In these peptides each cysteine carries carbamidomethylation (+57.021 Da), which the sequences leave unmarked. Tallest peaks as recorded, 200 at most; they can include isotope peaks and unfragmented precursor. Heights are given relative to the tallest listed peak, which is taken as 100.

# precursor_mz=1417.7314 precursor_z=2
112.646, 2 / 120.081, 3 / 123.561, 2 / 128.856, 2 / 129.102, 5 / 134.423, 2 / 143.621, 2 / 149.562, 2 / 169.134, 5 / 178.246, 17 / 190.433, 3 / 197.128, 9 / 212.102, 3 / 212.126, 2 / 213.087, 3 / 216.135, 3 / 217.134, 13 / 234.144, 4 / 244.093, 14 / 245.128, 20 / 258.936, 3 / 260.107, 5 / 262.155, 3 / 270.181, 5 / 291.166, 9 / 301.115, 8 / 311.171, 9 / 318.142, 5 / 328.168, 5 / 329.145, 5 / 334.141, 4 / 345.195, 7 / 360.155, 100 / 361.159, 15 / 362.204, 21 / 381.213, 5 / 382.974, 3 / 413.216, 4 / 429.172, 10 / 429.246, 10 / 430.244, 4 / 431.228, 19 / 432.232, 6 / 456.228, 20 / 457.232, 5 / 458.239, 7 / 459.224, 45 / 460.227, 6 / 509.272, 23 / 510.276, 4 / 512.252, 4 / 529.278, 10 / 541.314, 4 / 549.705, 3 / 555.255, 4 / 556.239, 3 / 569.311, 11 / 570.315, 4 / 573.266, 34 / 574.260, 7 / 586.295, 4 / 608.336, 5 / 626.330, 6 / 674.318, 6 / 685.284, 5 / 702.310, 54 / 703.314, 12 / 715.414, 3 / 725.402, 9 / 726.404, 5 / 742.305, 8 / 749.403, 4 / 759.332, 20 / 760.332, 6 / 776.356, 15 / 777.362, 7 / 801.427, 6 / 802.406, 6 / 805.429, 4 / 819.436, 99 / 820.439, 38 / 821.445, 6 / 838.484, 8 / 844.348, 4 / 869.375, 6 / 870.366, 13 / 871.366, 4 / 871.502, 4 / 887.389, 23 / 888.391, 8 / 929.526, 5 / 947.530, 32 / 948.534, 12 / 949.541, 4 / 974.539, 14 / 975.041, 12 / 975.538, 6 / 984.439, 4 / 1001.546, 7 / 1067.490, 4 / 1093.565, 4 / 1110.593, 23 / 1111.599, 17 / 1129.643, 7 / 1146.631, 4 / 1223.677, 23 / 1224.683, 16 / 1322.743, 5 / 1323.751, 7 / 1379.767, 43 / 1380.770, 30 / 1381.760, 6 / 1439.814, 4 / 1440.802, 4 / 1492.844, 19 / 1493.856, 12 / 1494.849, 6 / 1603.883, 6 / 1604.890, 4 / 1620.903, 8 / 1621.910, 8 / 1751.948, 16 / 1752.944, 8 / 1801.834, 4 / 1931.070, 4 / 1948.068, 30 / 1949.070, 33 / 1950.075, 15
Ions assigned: y2 +SK (234.144); y3 +G (291.166); y4 +A (362.204); y5 +F (509.272); y6 +V (608.336); y8 +PN (819.436); y9 +K (947.530); y10 +Y (1110.593); y11 +L (1223.677); y12 +V (1322.743); y13 +G (1379.767); y14 +I (1492.844); y15 +Q (1620.903); y16 +M (1751.948); y18 +PV (1948.068); y18(2+) (974.539); b2 +[Delta:H(2)C(2)]-FA (245.128); b3 +D (360.155); b4 +V (459.224); b5 +N (573.266); b6 +E (702.310); b7 +G (759.332); b8 +Q (887.389); b9 +P (984.439); y1-H2O (129.102); y2-H2O (216.135); y8-H2O (801.427); y8-NH3 (802.406); y9-H2O (929.526); y10-NH3 (1093.565); y15-NH3 (1603.883); b5-H2O (555.255); b5-NH3 (556.239); b6-NH3 (685.284); b7-NH3 (742.305); b8-H2O (869.375); b8-NH3 (870.366); a2 (217.134); a4 (431.228); a6 (674.318); internal-PV-CO (169.134); internal-PV (197.128); internal-PN (212.102); internal-NE (244.093); internal-MQ (260.107); internal-IGV (270.181); internal-NEG (301.115); internal-PNV (311.171); internal-PVM (328.168); internal-DVN (329.145); internal-NEGQ (429.172); internal-QPVM (456.228); internal-PNVF (458.239); internal-PNVFA (529.278); internal-PVMQI (569.311); internal-PNVFAG (586.295); internal-PVMQIG (626.330); immonium F (120.081); b3 13C (361.159); a4 13C (432.232); internal-QPVM 13C (457.232); b4 13C (460.227); y5 13C (510.276); internal-PVMQI 13C (570.315); b6 13C (703.314); b7 13C (760.332); y8 13C (820.439); y8 13C2 (821.445); b8-NH3 13C (871.366); b8 13C (888.391); y9 13C (948.534); y9 13C2 (949.541); y18(2+) 13C (975.041); y18(2+) 13C2 (975.538); y10 13C (1111.599); y11 13C (1224.683); y12 13C (1323.751); y13 13C (1380.770); y14 13C (1493.856); y14 13C2 (1494.849); y15-NH3 13C (1604.890); y15 13C (1621.910); y16 13C (1752.944); y18 13C (1949.070); y18 13C2 (1950.075)
Candidates, best first:
#1 [Delta:H(2)C(2)]-FADVNEGQPVMQIGVLYKPNVFAGSK [90%]
Mods: an acetaldehyde adduct on the N-terminus | Bonds covered: 22 of 25 | Observed mass: 2833.448 Da

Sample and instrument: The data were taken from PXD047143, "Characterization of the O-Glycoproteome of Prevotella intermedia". Source organism: Prevotella intermedia ATCC 25611 = DSM 20706. Experimental condition: strain: ATCC 25611. Protein cleavage by trypsin. MS instrument: Orbitrap Fusion Lumos.